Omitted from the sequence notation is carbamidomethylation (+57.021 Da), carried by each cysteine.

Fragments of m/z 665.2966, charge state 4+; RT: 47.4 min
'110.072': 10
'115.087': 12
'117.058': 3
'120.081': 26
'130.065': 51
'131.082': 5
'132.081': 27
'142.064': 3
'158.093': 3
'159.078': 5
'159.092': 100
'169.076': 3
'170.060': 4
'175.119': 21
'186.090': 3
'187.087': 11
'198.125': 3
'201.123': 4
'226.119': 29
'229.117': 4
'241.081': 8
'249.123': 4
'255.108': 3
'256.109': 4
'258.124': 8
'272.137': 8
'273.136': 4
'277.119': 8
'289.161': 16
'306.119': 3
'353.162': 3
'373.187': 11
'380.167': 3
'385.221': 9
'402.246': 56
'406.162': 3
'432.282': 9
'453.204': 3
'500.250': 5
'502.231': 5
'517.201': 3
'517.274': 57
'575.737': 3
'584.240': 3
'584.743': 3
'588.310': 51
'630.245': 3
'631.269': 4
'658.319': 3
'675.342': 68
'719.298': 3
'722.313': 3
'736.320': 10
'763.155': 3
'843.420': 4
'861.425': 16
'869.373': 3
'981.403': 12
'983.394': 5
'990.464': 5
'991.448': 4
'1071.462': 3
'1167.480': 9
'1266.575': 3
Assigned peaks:
175.119 y1
289.161 y2
402.246 y3
517.274 y4
588.310 y5
675.342 y6
861.425 y7
990.464 y8
1266.575 y10
186.090 b2
380.167 b4
736.320 b8
981.403 b10
1167.480 b11
584.240 b11++
1071.462 b19++
272.137 y2-NH3
385.221 y3-NH3
500.250 y4-NH3
658.319 y6-NH3
306.119 b3-NH3
719.298 b8-NH3
575.737 b11-NH3++
158.093 a2
131.082 internal SA-CO
159.078 internal SA
198.125 internal PQ-CO
201.123 internal DL-CO
226.119 internal PQ
229.117 internal DL
249.123 internal FE-CO
277.119 internal FE
373.187 internal PQF
406.162 internal FEE
502.231 internal PQFE
631.269 internal PQFEE
110.072 H immonium
120.081 F immonium
159.092 W immonium
584.743 b11++ M+1
Peptide: ANHGPGMAMNWPQFEEWSADLNR
Estimated probability: 0.99
PTMs: none; Chemical formula: C116H164N34O35S2; Explained intensity: 76%; Protein's organism: Homo sapiens; Residues the ladder does not order: A1-N2, H3-G4, P5-A8, M9-N10, P12-Q13, F14-E15

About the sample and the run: The sample under study is from Homo sapiens. Peptides were generated by digestion with trypsin. Fragmented using HCD.